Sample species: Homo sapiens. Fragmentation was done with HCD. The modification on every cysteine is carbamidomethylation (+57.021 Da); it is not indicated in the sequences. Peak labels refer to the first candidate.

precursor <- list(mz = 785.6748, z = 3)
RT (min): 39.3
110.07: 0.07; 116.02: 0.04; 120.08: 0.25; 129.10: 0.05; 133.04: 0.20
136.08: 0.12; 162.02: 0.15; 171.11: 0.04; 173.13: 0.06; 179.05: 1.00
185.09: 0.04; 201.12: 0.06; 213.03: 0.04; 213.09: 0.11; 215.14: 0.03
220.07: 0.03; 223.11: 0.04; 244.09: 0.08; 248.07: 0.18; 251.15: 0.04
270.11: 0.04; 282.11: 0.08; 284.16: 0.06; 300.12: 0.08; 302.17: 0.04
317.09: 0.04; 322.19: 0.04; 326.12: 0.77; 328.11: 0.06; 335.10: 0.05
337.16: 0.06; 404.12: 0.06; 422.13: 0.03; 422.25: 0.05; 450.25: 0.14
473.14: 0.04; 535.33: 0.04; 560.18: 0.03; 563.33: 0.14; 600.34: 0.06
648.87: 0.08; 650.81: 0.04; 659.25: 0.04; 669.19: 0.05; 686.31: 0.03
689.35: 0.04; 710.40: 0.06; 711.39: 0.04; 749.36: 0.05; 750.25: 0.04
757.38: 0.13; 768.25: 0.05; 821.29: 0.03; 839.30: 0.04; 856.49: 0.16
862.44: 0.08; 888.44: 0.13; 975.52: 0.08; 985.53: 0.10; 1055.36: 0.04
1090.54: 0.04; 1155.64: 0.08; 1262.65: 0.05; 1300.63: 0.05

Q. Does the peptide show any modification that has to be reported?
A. No.

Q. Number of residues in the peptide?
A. Residues: 22.

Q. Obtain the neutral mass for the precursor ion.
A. Subtract 1.00728 from the m/z and multiply the result by 3: 2354.003 Da.

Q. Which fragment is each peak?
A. y1+ 179.05 | y2+ 326.12 | y5+ 689.35 | y8+ 888.44 | y12+ 1300.63 | y12++ 650.81 | b2+ 248.07 | b3+ 335.10 | b4+ 422.13 | b6+ 669.19 | b7+ 768.25 | b8+ 839.30 | b10+ 1055.36 | b3-H2O+ 317.09 | b4-H2O+ 404.12 | b7-H2O+ 750.25 | b8-H2O+ 821.29 | a2+ 220.07 | int VA 171.11 | int SI-CO 173.13 | int DP-CO 185.09 | int SI 201.12 | int DP 213.09 | int HL 251.15 | int PDS-H2O 282.11 | int PDS 300.12 | int AHL 322.19 | int DPD 328.11 | int GAAH 337.16 | H immonium 110.07 | F immonium 120.08 | C(cam) immonium 133.04

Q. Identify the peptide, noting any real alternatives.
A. SCSSSCVATDPDSIGAAHLIFC (prob. 0.99)

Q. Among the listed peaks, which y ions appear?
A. y1, y2, y5, y8 and y12.

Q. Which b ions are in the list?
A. b2, b3, b4, b6, b7, b8 and b10.

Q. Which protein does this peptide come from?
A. Secreted Ly-6/uPAR-related protein 1 (SLURP1, P55000), residues 72 to 93.

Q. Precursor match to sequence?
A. m/z calculated: 785.6732. Resulting error: +2.1 ppm.